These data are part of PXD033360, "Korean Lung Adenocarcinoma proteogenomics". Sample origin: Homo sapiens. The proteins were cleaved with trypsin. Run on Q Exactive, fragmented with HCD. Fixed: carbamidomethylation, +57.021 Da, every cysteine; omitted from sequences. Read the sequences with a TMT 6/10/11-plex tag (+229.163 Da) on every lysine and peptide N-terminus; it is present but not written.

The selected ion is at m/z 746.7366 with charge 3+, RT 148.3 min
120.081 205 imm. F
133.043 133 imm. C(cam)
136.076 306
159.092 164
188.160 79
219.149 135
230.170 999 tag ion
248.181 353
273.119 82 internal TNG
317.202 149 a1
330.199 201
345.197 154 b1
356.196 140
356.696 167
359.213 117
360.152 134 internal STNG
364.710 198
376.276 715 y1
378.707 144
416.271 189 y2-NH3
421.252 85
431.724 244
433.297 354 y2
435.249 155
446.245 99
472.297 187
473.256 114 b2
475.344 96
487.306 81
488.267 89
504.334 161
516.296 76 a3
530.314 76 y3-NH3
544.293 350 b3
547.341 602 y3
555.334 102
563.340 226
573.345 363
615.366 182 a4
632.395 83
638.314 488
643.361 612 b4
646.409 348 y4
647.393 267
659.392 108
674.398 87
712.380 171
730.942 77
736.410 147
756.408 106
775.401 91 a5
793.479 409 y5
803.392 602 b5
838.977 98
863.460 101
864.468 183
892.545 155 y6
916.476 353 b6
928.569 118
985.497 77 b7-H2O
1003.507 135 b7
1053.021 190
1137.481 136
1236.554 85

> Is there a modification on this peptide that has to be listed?
None.

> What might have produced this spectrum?
#1 DQAVCISTNGAVFVNGK | 0.99